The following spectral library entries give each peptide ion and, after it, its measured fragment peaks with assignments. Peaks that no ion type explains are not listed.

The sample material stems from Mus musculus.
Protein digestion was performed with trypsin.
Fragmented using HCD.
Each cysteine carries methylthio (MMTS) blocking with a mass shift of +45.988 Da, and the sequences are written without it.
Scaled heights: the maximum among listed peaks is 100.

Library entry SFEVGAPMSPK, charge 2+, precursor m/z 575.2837
84.045 <10> <Imm-E-H2O>
84.081 <20> <Imm-K-NH3>
102.055 <13> <Imm-E>
120.081 <42> <Imm-F>
129.102 <28> <y1-H2O>
130.086 <13> <y1-NH3>
147.113 <23> <y1>
201.123 <20> <int(EV-CO)>
207.113 <100> <a2>
229.118 <9> <int(EV)>
235.108 <53> <b2>
244.166 <22> <y2>
277.119 <9> <int(FE)>
364.150 <27> <b3>
559.291 <37> <y5>
687.350 <55> <y7>
786.418 <34> <y8>
915.460 <27> <y9>
Confidence in the match: very strong, 99%

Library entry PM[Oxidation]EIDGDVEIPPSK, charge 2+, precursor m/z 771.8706
181.097 <5> <b2-CH4SO>
245.095 <16> <b2>
331.198 <12> <y3>
374.138 <14> <b3>
410.239 <7> <y4-H2O>
428.250 <100> <y4>
487.222 <10> <b4>
541.335 <4> <y5>
602.249 <7> <b5>
739.867 <7> <precursor-CH4SO++>
774.298 <7> <b7>
938.411 <4> <b9-CH4SO>
941.493 <6> <y9>
1002.408 <13> <b9>
1056.521 <10> <y10>
1115.492 <9> <b10>
1169.605 <6> <y11>
1298.646 <10> <y12>
Confidence in the match: strong, 90%
Lower-ranked matches: P[Oxidation]MEIDGDVEIPPSK | very weak, 5%